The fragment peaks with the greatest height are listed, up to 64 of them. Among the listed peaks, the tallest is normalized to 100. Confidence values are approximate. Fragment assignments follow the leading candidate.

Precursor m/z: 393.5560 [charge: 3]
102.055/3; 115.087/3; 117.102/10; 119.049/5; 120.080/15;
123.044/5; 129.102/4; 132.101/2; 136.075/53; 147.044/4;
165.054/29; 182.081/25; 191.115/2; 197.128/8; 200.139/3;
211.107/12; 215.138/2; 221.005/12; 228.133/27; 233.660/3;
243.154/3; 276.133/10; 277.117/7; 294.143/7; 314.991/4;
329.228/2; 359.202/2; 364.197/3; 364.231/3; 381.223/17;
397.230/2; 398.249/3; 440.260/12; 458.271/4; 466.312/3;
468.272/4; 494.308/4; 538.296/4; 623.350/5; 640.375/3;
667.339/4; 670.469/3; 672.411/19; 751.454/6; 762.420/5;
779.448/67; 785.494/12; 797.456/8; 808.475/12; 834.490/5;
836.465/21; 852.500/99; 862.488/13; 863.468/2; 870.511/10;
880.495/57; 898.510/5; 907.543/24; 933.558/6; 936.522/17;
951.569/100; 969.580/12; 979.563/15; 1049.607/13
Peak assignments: 102.055 -> a1, 136.075 -> imm(Y), 182.081 -> y1, 191.115 -> b3-H2O^2, 215.138 -> a2, 381.223 -> b3-H2O, 494.308 -> b4-H2O, 538.296 -> y4, 623.350 -> b5-H2O, 667.339 -> y5, 779.448 -> b6-H2O, 797.456 -> b6, 870.511 -> a7, 880.495 -> b7-H2O, 898.510 -> b7, 936.522 -> y7, 979.563 -> b8-H2O, 1049.607 -> y8
ID: EIRIERTVY, 0.99
Mods: none
Molecular formula: C52H87N15O16
Theoretical neutral mass: 1177.6455 Da
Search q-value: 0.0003
Protein: Autophagy-related protein 2 homolog B (ATG2B, Q96BY7)
Protein positions: 189-197
Measured neutral mass: 1177.646 Da

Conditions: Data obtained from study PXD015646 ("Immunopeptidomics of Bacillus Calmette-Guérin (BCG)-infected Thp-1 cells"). Sample details: organism: Homo sapiens infected with Mycobacterium bovis BCG; strain: THP-1; material: macrophage-like cells (PMA-differentiated); treatment: infection with BCG-GFP; extract: HLA class I-bound peptides (W6/32 immunoprecipitation); fraction: pooled odd HPLC fractions. Peptides analyzed as is, no protease digest. The peptides were measured on Orbitrap Fusion Lumos.